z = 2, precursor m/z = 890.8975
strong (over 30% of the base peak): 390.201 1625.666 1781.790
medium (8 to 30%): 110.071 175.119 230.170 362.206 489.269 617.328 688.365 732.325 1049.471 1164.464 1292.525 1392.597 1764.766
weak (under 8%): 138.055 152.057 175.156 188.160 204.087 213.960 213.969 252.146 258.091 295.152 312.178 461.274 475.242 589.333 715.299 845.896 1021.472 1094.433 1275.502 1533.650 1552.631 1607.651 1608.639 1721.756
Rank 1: [+229.1629]-C[+57.0215]VQASNC[+57.0215]PC[+57.0215]YHR
Confidence in the match: 0.99
PTMs: a TMT 6/10/11-plex tag on the N-terminus, carbamidomethylation on C1, carbamidomethylation on C7 and carbamidomethylation on C9 | Calculated mass: 1779.7806 Da | Precursor mass error: -0.1 ppm | Explained intensity: 49% | Backbone bonds with an ion: 8 of 11 | Protein: Mucin-5AC (MUC5AC, P98088) | Location: 755-766 | Protein's organism: Homo sapiens | Measured neutral mass: 1779.780 Da | Order not shown by the fragments: S5-C7, P8-C9
Identified fragments:
- 110.071: Imm-H
- 175.119: y1
- 230.170: cleaved tag
- 258.091: int. C[+57.0215]P
- 295.152: y2-NH3
- 312.178: y2
- 362.206: a1
- 390.201: b1
- 461.274: a2
- 475.242: y3
- 489.269: b2
- 589.333: a3
- 617.328: b3
- 688.365: b4
- 715.299: y5-NH3
- 732.325: y5
- 1021.472: a7
- 1049.471: b7
- 1164.464: y9
- 1275.502: y10-NH3
- 1292.525: y10

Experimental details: Organism(s): Homo sapiens. Sample conditions: material: esophageal biopsy; multiplexed: Barrett's esophagus, paired adjacent normal and non-Barrett's control biopsies. The proteins underwent trypsin digestion. Measured on Q Exactive HF-X. The peak lists were processed by MaxQuant, which moves fragments of known charge to their 1+ m/z.